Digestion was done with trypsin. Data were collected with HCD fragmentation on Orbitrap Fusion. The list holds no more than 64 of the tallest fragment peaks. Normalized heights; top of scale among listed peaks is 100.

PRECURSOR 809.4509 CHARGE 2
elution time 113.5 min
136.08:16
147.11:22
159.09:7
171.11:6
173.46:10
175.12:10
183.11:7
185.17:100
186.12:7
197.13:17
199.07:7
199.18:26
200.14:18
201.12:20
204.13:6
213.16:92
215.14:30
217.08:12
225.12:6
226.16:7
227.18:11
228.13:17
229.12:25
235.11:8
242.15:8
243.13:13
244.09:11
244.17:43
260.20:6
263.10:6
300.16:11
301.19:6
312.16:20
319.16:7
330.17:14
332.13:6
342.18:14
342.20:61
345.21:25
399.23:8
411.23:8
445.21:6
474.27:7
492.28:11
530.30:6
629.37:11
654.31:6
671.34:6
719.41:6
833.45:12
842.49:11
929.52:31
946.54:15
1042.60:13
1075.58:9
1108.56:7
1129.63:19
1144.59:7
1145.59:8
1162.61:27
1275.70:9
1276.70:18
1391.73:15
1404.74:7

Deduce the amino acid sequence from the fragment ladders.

Precursor m/z 809.4509 at 2+ works out to 1616.887 Da neutral mass.

y series | from C-terminus | start H2O + H+ (19.018):
y1 175.12: +156.10 = R
y(n) 530.30: +355.18 = an open gap
y(n) 629.37: +99.07 = V
y(n) 842.49: +213.12 = a gap (could be G + R, or N + V, in either order)
y(n) 929.52: +87.03 = S
y(n) 1042.60: +113.08 = L/I
y(n) 1129.63: +87.03 = S
y(n) 1276.70: +147.07 = F
y(n) 1391.73: +115.03 = D
From the end of the y ladder to the whole peptide (MH+): 226.16 = a gap consistent with L/I + L/I

Start at 1.007 (a proton) and follow the b series from the N-terminus:
b2 227.18: +226.17 = a gap consistent with L/I + L/I
b3 342.20: +115.02 = D

What the steps support is (226.17 Da)DFSLS(213.12 Da)V(355.18 Da)R; they leave the rest open. I and L are not distinguished.

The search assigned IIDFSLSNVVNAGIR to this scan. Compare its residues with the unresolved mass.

- II: calculated 226.168, observed 226.17
- NV: calculated 213.111, observed 213.12
- NAGI: calculated 355.186, observed 355.18
The whole peptide comes to 1616.889 Da, against 1616.887 measured.

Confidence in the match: almost certain
Labelled peaks: 342.20 -> b_3+, 929.52 -> y_9+, 199.18 -> a_2+, 1129.63 -> y_11+, 1276.70 -> y_12+, 1391.73 -> y_13+, 342.18 -> VNAG internal, 1042.60 -> y_10+, 227.18 -> b_2+, 629.37 -> y_6+, 842.49 -> y_8+, 175.12 -> y_1+, 242.15 -> AGI internal, 530.30 -> y_5+
Likely also present: IVEISELNNLFTPK/2 at m/z 808.95, with 147.11 -> y_1+, 213.16 -> b_2+, 244.17 -> y_2+, 345.21 -> y_3+, 492.28 -> y_4+, 719.41 -> y_6+, 833.45 -> y_7+, 946.54 -> y_8+, 1075.58 -> y_9+, 1162.61 -> y_10+, 1275.70 -> y_11+, 1404.74 -> y_12+